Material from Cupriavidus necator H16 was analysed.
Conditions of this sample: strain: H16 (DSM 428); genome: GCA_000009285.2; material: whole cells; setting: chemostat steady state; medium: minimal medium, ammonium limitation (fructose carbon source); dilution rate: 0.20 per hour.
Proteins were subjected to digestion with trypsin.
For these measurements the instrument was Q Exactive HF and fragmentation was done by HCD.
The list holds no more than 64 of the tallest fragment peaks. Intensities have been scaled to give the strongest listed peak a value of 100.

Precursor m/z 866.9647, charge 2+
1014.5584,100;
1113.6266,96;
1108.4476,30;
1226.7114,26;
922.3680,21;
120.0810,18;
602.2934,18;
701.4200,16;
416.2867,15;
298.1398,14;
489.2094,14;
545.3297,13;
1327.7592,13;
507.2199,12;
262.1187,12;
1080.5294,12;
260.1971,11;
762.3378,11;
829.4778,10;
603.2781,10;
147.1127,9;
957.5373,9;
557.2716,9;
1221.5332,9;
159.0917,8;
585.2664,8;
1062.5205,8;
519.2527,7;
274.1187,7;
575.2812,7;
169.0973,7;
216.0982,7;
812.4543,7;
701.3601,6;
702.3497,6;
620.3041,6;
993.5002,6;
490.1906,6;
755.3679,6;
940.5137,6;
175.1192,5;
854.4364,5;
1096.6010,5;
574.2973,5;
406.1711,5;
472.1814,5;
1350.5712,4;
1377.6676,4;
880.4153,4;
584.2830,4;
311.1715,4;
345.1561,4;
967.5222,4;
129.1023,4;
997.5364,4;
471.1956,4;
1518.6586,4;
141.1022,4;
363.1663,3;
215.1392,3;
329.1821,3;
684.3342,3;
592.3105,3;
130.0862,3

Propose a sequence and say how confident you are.
GSFNTIVGQQGVEGVIK
Match probability: 0.99

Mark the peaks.
147.1127: y1
260.1971: y2
416.2867: y4
545.3297: y5
701.4200: y7
829.4778: y8
957.5373: y9
1014.5584: y10
1113.6266: y11
1226.7114: y12
1327.7592: y13
406.1711: b4
507.2199: b5
620.3041: b6
129.1023: y1-H2O
130.0862: y1-NH3
812.4543: y8-NH3
940.5137: y9-NH3
997.5364: y10-NH3
1096.6010: y11-NH3
274.1187: b3-H2O
489.2094: b5-H2O
490.1906: b5-NH3
602.2934: b6-H2O
603.2781: b6-NH3
701.3601: b7-H2O
702.3497: b7-NH3
592.3105: a6
215.1392: internal TI
216.0982: internal NT
262.1187: internal FN
311.1715: internal NTI-H2O
329.1821: internal NTI
345.1561: internal FNT-H2O
363.1663: internal FNT
120.0810: Imm-F

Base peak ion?
What appears at m/z 1014.5584 is y10, namely the last 10 residues (GQQGVEGVIK), charge 1+.

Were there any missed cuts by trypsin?
The peptide contains none.

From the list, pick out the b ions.
b4, b5 and b6.

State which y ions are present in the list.
y1, y2, y4, y5, y7, y8, y9, y10, y11, y12 and y13.